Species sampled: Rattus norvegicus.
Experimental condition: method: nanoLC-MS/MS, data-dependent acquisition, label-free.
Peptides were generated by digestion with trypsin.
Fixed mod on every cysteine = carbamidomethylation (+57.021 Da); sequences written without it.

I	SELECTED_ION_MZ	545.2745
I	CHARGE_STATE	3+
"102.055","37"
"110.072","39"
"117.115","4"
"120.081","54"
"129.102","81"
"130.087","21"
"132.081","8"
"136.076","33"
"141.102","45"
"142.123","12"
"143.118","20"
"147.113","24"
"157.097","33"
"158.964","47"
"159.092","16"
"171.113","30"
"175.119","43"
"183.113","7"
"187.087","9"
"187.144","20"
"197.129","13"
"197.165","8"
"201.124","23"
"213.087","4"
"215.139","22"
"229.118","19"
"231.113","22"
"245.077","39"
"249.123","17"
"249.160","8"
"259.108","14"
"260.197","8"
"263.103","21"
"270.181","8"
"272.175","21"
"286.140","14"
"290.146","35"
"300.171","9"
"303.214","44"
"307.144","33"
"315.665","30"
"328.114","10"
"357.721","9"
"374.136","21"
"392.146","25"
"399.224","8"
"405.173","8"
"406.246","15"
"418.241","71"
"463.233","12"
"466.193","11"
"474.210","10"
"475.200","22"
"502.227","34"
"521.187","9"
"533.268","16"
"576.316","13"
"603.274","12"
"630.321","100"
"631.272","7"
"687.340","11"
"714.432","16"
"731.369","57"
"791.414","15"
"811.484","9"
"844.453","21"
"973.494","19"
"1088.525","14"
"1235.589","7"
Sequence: LGVEFDEITPDDRK, secure
Mods: none
Calculated mass: 1632.7995 Da
Precursor error: +1.3 ppm
Bonds covered: 12 of 13
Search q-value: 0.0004
Observed mass: 1632.802 Da
Ion assignments:
m/z 147.11: y1
m/z 303.21: y2
m/z 418.24: y3
m/z 533.27: y4
m/z 630.32: y5
m/z 315.67: y5++
m/z 731.37: y6
m/z 844.45: y7
m/z 973.49: y8
m/z 1088.53: y9
m/z 1235.59: y10
m/z 171.11: b2
m/z 270.18: b3
m/z 399.22: b4
m/z 129.10: y1-H2O
m/z 130.09: y1-NH3
m/z 143.12: a2
m/z 286.14: GVE internal
m/z 328.11: PDD internal
m/z 374.14: EFD-H2O internal
m/z 392.15: EFD internal
m/z 521.19: EFDE internal
m/z 102.06: imm E
m/z 120.08: imm F